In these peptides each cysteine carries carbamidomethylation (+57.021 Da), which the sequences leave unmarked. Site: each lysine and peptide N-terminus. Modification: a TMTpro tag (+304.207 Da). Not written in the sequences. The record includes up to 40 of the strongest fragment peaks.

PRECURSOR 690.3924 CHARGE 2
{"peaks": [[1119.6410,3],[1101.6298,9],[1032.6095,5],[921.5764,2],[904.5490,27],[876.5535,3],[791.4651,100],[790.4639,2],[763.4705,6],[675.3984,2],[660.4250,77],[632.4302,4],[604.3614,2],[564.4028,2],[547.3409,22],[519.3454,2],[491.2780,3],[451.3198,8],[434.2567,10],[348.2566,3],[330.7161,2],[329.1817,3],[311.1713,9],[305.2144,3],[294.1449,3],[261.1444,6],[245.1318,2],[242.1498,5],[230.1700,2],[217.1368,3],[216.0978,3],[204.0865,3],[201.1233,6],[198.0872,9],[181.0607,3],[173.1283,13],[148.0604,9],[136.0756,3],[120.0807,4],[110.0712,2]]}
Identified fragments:
- y1 +E, 148.06
- y2 +L, 261.14
- b1 +Q[+0.9840], 434.26
- b2 +L, 547.34
- b3 +L, 660.43
- b4 +M, 791.47
- b5 +L, 904.55
- b6 +Q, 1032.61
- b7 +S, 1119.64
- b7-H2O, 1101.63
- a2, 519.35
- a3, 632.43
- a4, 763.47
- a5, 876.55
- internal-SL-CO, 173.13
- internal-QS-H2O, 198.09
- internal-SL, 201.12
- internal-QS, 216.10
- internal-LM-CO, 217.14
- internal-LQ, 242.15
- internal-LM, 245.13
- internal-LQS-H2O, 311.17
- internal-LQS, 329.18
- tag ion, 305.21
Proposed sequence: Q[+0.9840]LLMLQSLE
Confidence: 0.99
Other possibilities: none found
Error: +0.0 ppm; Share of listed intensity explained: 88%; Source protein: AP-2 complex subunit sigma (Ap2s1, P62744); Measured neutral mass: 1378.770 Da; Stretches of unproven order: none

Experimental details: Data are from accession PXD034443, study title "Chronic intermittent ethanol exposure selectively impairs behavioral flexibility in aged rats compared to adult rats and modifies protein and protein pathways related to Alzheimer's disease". This sample is of Rattus norvegicus origin. Sample conditions: material: hippocampus; time: aged (70 weeks old at start); tmt mix: ethanol gavage and water gavage rats; fraction: 2. Digestion: trypsin. The mass spectrometer used for acquisition was Q Exactive HF.